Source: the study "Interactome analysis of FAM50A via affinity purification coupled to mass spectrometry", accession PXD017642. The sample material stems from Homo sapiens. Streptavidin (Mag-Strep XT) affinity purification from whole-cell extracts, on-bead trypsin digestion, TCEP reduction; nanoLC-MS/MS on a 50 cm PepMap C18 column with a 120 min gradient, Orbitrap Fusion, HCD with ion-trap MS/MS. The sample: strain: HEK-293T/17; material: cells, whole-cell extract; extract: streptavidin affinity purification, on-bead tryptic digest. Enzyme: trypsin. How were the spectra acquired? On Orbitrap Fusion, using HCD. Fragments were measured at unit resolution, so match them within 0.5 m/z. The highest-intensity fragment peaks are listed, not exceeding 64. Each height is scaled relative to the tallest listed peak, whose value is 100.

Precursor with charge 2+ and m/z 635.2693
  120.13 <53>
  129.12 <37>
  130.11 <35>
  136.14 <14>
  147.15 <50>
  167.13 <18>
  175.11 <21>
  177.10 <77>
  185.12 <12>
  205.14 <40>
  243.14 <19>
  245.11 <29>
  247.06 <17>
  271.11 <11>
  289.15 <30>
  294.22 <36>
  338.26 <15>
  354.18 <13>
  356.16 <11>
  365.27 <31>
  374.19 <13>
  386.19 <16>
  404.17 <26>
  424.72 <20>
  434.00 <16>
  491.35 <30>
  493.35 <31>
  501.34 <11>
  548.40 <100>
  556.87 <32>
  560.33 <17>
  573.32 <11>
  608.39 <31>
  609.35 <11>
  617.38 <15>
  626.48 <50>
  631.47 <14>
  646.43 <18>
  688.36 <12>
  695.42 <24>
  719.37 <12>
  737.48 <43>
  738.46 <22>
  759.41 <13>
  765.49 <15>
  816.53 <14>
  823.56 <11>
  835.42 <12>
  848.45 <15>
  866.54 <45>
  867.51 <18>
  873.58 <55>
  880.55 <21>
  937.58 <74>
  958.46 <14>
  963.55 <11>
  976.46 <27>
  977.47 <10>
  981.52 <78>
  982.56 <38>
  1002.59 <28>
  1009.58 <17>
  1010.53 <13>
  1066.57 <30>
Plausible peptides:
1. [Formyl]-EMDEEDKAFK | 80%
Observed mass: 1268.524 Da
Annotation:
120.13	imm. F
129.12	y1-H2O+
147.15	y1+
271.11	b2-H2O+
289.15	b2+
294.22	y2+
365.27	y3+
386.19	b3-H2O+
404.17	b3+
434.00	y7++
491.35	y8++
493.35	y4+
556.87	y9++
608.39	y5+
609.35	y5+ isotope
626.48	parent-H2O++
737.48	y6+
738.46	y6+ isotope
848.45	y7-H2O+
866.54	y7+
867.51	y7+ isotope
958.46	b8-H2O+
976.46	b8+
977.47	b8+ isotope
981.52	y8+
982.56	y8+ isotope